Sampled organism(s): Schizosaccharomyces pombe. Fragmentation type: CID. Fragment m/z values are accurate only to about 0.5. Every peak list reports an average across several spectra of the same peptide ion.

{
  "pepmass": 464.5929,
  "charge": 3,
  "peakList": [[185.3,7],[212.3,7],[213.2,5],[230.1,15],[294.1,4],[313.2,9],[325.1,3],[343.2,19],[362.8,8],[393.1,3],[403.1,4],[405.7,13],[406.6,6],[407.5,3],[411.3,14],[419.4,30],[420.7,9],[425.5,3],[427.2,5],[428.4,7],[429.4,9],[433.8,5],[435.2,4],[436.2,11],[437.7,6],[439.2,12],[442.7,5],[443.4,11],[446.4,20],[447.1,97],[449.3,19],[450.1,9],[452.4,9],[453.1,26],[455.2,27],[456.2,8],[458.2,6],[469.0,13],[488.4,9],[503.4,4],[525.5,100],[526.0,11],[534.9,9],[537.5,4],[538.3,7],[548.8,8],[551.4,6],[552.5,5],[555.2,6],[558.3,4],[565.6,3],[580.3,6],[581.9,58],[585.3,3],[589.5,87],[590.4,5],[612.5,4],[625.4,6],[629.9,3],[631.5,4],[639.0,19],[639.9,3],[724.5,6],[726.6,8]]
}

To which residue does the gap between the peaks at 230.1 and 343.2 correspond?
A residue mass of 113.1, that of leucine or isoleucine (L/I), matches the observed gap of 113.1.

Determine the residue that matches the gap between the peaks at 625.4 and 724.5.
The gap equals 99.1 and corresponds to valine (V), which has a residue mass of 99.1.

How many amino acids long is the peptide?
12 amino acid residues.

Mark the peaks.
- 525.5: y9++
- 581.9: y10++
- 419.4: y7++
- 453.1: b8++
- 343.2: b3
- 639.0: y11++
- 230.1: b2
- 469.0: y8++
- 439.2: b4-NH3
- 488.4: y4
- 313.2: y5++ or y8+++
- 362.8: y6++
- 724.5: y6
- 555.2: b5
- 625.4: y5

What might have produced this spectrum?
DNLLVIVHESPR
Reliability: confident, 99%

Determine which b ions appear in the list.
b2, b3, b5 and b8.